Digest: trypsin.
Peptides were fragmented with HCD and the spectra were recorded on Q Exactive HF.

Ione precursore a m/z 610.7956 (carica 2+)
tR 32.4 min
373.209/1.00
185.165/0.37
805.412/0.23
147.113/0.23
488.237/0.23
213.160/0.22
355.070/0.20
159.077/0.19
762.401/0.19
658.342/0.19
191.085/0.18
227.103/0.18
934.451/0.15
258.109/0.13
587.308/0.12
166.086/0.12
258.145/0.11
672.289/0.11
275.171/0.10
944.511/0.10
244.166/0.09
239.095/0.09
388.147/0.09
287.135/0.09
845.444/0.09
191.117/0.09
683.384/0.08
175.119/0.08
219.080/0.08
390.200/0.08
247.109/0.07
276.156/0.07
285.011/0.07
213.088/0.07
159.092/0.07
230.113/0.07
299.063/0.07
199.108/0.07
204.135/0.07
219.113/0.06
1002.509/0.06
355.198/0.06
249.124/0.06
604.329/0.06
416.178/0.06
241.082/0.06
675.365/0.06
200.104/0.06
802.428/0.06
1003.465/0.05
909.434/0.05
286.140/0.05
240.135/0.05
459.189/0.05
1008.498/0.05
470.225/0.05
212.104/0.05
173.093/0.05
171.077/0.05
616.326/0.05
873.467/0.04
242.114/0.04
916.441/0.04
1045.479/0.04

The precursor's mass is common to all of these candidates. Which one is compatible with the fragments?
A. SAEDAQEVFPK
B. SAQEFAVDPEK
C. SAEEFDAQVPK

B, i.e. SAQEFAVDPEK.

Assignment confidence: very high, 99%
Peak annotations: 147.113 y1, 276.156 y2, 373.209 y3, 488.237 y4, 587.308 y5, 658.342 y6, 805.412 y7, 934.451 y8, 159.077 b2, 287.135 b3, 416.178 b4, 258.145 y2-H2O, 355.198 y3-H2O, 470.225 y4-H2O, 916.441 y8-H2O, 1045.479 y9-NH3, 191.117 FA-CO internal, 199.108 PE-CO internal, 200.104 AQ internal, 213.088 DP internal, 219.113 FA internal, 227.103 PE internal, 230.113 QE-CO internal, 258.109 QE internal, 286.140 AVD internal
Likely interfering peptide: VIVM(ox)SATLDAGK (2+), giving 204.135 y2, 213.160 b2, 275.171 y3, 390.200 y4, 604.329 y6, 675.365 y7, 762.401 y8, 909.434 y9, 1008.498 y10